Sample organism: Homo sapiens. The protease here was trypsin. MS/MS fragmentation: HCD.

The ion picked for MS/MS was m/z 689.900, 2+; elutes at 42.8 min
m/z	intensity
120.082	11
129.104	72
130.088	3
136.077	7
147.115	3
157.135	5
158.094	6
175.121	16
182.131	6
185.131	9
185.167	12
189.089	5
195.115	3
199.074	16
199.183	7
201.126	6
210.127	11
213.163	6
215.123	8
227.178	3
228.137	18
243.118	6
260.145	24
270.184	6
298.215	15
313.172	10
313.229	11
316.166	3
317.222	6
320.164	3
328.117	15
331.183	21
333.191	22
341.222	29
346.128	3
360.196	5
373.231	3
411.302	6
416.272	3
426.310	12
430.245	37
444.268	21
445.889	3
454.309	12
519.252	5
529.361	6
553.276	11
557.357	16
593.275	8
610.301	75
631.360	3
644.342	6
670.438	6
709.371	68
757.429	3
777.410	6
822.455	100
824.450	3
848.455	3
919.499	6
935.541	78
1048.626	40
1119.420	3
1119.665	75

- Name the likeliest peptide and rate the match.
  MKALILVGGYGTR, confident

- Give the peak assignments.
  822.455 y(8); 935.541 y(9); 610.301 y(6); 1119.665 y(11); 709.371 y(7); 1048.626 y(10); 260.145 b(2); 333.191 y(3); 444.268 b(4); 331.183 b(3); 175.121 y(1); 557.357 b(5); 298.215 internal ALI; 426.310 internal KALI; 185.167 internal LV-CO; 313.229 internal KAL; 553.276 y(5); 313.172 b(3)-H2O; 185.131 internal AL; 593.275 y(6)-NH3; 199.183 internal LI-CO; 136.077 immonium Y; 243.118 b(2)-NH3; 270.184 internal LVG; 670.438 b(6); 529.361 a(5); 411.302 internal ALIL; 213.163 internal LV; 158.094 y(1)-NH3; 157.135 internal AL-CO; 227.178 internal LI; 316.166 y(3)-NH3; 416.272 a(4)

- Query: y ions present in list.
  y1, y3, y5, y6, y7, y8, y9, y10 and y11.

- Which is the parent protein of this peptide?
  Mannose-1-phosphate guanylyltransferase catalytic subunit beta (GMPPB, Q9Y5P6), residues 1 to 13.

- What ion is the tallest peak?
  Peak m/z 822.455 -> y(8): the last 8 residues (LVGGYGTR), charge 1+.

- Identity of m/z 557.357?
  The peak at m/z 557.357 comes from b(5), that is, the first 5 residues (MKALI), charge 1+.